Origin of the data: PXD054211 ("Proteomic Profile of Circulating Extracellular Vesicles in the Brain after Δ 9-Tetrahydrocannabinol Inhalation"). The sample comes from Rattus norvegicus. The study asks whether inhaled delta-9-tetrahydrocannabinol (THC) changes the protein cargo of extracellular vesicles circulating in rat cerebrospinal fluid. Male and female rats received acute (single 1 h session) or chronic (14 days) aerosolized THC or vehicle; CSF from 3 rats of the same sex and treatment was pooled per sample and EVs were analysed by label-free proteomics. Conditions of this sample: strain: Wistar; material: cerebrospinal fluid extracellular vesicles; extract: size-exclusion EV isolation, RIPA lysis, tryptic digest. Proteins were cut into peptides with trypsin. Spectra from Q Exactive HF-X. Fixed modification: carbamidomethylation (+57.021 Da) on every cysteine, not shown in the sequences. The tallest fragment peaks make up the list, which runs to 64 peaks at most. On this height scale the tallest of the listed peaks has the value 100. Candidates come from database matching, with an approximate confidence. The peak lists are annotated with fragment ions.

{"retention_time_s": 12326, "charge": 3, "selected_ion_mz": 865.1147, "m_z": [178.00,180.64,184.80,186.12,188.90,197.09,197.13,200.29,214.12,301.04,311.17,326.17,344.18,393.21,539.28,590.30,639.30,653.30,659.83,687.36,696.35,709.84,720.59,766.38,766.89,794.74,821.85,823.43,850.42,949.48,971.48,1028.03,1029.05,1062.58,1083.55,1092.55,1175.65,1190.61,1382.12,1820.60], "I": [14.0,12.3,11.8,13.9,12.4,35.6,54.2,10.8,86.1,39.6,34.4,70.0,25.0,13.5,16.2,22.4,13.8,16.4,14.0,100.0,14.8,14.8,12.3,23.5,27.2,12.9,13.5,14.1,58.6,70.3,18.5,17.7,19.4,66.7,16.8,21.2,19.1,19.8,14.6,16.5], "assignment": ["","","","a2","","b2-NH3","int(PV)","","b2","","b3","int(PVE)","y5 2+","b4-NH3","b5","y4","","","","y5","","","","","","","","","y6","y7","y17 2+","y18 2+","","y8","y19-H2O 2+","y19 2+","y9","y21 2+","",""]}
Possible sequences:
#1 VNPVEIGAESLASLLIVYPWTQR with a calcium ion in place of two protons (+37.947 Da) (unlocalised), probable
Measured neutral mass: 2592.322 Da